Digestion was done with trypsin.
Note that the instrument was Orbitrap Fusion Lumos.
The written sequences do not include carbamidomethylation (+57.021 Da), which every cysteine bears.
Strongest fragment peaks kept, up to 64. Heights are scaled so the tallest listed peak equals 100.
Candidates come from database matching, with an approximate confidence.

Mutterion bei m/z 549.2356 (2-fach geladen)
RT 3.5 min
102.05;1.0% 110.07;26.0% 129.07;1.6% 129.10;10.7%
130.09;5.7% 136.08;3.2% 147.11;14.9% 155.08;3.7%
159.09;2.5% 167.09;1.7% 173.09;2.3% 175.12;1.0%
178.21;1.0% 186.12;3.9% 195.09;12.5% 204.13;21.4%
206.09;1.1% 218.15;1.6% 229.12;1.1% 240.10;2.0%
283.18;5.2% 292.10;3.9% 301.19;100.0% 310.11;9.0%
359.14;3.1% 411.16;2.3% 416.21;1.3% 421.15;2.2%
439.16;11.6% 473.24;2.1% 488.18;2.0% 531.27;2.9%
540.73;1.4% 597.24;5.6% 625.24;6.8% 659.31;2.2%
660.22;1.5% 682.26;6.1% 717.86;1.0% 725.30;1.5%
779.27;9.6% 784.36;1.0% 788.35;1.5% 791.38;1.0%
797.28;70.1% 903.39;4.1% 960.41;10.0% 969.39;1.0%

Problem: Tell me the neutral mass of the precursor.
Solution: Result 1096.457 Da; calc: (m/z − 1.00728) × 2.

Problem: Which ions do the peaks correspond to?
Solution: 147.11 [y1 +K], 204.13 [y2 +G], 301.19 [y3 +P], 416.21 [y4 +D], 473.24 [y5 +G], 659.31 [y6 +W], 788.35 [y7 +E], 903.39 [y8 +D], 960.41 [y9 +G], 195.09 [b2 +HG], 310.11 [b3 +D], 439.16 [b4 +E], 625.24 [b5 +W], 682.26 [b6 +G], 797.28 [b7 +D], 129.10 [y1-H2O], 130.09 [y1-NH3], 186.12 [y2-H2O], 283.18 [y3-H2O], 292.10 [b3-H2O], 421.15 [b4-H2O], 779.27 [b7-H2O], 167.09 [a2], 411.16 [a4], 597.24 [a5], 155.08 [PG internal], 359.14 [WGD internal], 488.18 [GDEW internal], 102.05 [imm. E], 110.07 [imm. H], 159.09 [imm. W]

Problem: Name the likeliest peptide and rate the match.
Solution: HGDEWGDPGK
Estimated confidence: 99%

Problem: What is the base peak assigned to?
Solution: The peak at m/z 301.19 is assigned to y3, which represents the last 3 residues (PGK), charge 1+.

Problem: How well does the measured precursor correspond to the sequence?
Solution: The error is -0.7 ppm relative to the theoretical m/z of 549.2360.